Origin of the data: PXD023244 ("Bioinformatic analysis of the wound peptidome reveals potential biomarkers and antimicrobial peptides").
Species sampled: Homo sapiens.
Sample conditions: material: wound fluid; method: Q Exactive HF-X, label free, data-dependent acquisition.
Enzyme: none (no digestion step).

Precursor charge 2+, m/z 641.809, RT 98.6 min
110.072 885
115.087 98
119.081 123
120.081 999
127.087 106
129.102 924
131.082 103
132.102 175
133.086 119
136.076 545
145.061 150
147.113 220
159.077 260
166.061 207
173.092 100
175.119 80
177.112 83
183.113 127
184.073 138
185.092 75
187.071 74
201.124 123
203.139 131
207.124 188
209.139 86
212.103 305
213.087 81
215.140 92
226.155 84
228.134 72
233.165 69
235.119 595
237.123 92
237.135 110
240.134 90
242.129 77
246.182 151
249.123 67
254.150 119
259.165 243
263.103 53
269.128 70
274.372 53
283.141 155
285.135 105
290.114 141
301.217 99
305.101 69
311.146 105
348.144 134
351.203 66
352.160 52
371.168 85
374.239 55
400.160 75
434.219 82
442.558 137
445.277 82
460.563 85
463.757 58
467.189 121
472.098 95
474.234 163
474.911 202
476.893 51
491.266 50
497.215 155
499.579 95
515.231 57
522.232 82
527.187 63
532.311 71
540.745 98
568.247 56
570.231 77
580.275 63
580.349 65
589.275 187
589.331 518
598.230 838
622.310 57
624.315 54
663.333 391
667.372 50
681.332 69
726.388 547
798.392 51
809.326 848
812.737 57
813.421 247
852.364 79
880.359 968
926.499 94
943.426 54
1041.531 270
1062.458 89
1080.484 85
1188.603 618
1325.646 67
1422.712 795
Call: HVDDMPNALSAL
P(correct): 99%
Lower-ranked matches: none in contention
Matched intensity: 26%
Backbone bonds with an ion: 9 of 11
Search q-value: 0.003
Protein match: Hemoglobin subunit alpha (HBA1, P69905)
Residues: 73-84
Species: Homo sapiens
Precursor neutral mass: 1281.603 Da
What each peak is: {"110.07": "immonium H", "132.10": "y1", "203.14": "y2", "209.14": "a2", "237.14": "b2", "283.14": "internal PNA", "348.14": "b6²⁺", "352.16": "b3", "467.19": "b4", "540.75": "b10²⁺", "570.23": "a5", "598.23": "b5", "667.37": "y7-H2O", "809.33": "b7", "852.36": "a8", "880.36": "b8", "1080.48": "b10"}